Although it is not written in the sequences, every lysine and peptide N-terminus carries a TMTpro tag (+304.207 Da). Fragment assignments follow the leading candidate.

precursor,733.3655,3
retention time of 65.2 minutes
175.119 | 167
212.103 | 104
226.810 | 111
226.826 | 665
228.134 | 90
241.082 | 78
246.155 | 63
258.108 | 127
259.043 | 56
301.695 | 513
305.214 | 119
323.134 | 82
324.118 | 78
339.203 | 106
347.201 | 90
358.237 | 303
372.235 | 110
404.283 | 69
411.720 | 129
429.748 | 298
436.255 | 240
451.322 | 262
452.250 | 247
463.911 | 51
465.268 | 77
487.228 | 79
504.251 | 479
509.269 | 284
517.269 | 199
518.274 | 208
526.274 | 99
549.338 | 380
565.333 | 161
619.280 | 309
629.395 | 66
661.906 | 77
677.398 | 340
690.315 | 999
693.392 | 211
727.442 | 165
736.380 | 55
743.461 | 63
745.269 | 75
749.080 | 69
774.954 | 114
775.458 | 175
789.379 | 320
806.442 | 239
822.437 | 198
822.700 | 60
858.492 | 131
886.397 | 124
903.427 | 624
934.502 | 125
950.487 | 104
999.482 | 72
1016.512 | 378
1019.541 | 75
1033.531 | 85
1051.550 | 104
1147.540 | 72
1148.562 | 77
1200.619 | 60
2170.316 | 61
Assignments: {"y1 +R": 175.12, "y2 +A": 246.16, "y5 +NSG": 504.25, "y6 +D": 619.28, "y7 +A": 690.32, "y8 +V": 789.38, "y9 +N": 903.43, "y10 +L": 1016.51, "y11 +M": 1147.54, "b1 +M(ox)": 452.25, "b2 +I": 565.33, "b3 +Q": 693.39, "b4 +E": 822.44, "b5 +Q": 950.49, "b6 +T": 1051.55, "y5-NH3": 487.23, "y9-NH3": 886.40, "y10-NH3": 999.48, "b3-CH4SO": 629.40, "b6-H2O": 1033.53, "LN internal": 228.13, "QE internal": 258.11, "intact tag": 305.21}
Top hit: M(ox)IQEQTMLNVADNSGAR
Match confidence: near certain
Modified residues: oxidation on M1; Precursor mass error: -2.1 ppm; Explained intensity: 44%; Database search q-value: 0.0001; Measured neutral mass: 2197.075 Da

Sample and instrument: Proteolysis was carried out with trypsin. The mass spectrometer was Orbitrap Fusion Lumos.